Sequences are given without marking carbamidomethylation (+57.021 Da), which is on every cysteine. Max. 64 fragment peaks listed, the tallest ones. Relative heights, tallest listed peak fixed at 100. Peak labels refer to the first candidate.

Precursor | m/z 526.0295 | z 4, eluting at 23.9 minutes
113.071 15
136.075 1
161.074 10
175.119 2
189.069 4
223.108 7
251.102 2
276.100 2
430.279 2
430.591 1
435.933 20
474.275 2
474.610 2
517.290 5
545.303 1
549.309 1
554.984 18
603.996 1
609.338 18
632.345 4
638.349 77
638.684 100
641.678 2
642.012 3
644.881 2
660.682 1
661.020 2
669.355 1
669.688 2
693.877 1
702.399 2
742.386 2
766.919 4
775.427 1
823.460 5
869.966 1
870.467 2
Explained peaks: [(175.119, "y1 +R"), (430.279, "y4 +LAA"), (545.303, "y5 +D"), (435.933, "y11 3+"), (474.275, "y12 3+ +D"), (775.427, "y13 2+ +E"), (517.290, "y13 3+"), (554.984, "y14 3+ +L"), (609.338, "y15 3+ +Y"), (638.349, "y16 3+ +S"), (189.069, "b2 +GM"), (276.100, "b3 +S"), (644.881, "y11-NH3 2+"), (702.399, "y12-NH3 2+"), (766.919, "y13-NH3 2+"), (823.460, "y14-NH3 2+"), (161.074, "a2"), (223.108, "internal-SY-CO"), (251.102, "internal-SY"), (136.075, "immonium Y"), (474.610, "y12 3+ 13C"), (638.684, "y16 3+ 13C")]
Top candidate: GMSYLEDVRLVHRDLAAR
Match confidence: confident, 99%
Mods: none | Formula: C90H149N29O27S | Theoretical neutral mass: 2100.0898 Da | Mass error: -0.5 ppm | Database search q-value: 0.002 | Protein: Receptor tyrosine-protein kinase erbB-2 (ERBB2, P04626) | Position in protein: 832-849

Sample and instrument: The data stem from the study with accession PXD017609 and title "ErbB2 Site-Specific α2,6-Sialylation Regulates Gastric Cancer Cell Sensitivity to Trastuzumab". Material from Homo sapiens was analysed. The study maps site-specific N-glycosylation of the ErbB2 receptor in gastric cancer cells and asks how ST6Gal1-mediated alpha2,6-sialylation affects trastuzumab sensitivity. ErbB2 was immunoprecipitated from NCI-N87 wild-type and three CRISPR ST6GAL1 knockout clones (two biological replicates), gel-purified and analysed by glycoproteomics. Sample details: material: ErbB2 immunoprecipitate, gel band. Digestion of the proteins employed trypsin. For these measurements the instrument was Orbitrap Fusion and fragmentation was done by HCD.